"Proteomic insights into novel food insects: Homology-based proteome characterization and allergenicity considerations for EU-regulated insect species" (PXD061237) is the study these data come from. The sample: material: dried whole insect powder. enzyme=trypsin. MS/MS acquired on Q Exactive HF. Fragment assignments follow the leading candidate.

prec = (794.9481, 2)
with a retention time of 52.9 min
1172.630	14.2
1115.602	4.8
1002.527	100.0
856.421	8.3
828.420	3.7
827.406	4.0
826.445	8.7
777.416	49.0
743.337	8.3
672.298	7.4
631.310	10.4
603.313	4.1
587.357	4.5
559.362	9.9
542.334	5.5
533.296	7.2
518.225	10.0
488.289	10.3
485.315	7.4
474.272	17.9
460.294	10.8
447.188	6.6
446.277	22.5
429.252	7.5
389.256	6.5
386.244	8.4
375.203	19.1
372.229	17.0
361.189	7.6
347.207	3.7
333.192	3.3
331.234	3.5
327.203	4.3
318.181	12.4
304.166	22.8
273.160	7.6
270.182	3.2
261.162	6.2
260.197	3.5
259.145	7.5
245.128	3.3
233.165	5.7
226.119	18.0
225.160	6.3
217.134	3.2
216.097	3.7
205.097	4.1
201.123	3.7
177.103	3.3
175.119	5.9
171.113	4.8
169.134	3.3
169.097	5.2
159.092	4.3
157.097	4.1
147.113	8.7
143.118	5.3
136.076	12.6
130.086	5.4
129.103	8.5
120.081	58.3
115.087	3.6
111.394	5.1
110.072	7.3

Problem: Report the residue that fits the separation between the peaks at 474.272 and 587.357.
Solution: The residue matching the gap of 113.085 is leucine or isoleucine (L/I), residue mass 113.084.

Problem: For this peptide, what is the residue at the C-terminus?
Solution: K, lysine.

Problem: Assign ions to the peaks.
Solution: [(1002.527, "y9"), (120.081, "immonium F"), (777.416, "y7"), (304.166, "b3"), (446.277, "a5"), (375.203, "internal-GFLG"), (226.119, "internal-PQ"), (474.272, "b5"), (1172.630, "y11"), (318.181, "internal-GFL"), (631.310, "internal-PFSDAI"), (518.225, "internal-PFSDA"), (559.362, "a6"), (147.113, "y1"), (129.103, "a2"), (672.298, "internal-PQPFSD"), (533.296, "y5"), (447.188, "internal-PFSD"), (261.162, "internal-FL"), (233.165, "internal-FL-CO"), (130.086, "y1-NH3"), (143.118, "internal-LG-CO"), (171.113, "internal-LG"), (1115.602, "y10"), (587.357, "b6"), (205.097, "internal-GF"), (157.097, "b2"), (331.234, "y3"), (260.197, "y2"), (177.103, "internal-GF-CO"), (245.128, "internal-PF"), (217.134, "internal-PF-CO")]

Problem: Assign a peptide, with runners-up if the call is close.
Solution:
* VGFLGIPQPFSDAIK | confident, 99%

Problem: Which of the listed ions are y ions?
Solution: y1, y2, y3, y5, y7, y9, y10 and y11.

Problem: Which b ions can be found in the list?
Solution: b2, b3, b5 and b6.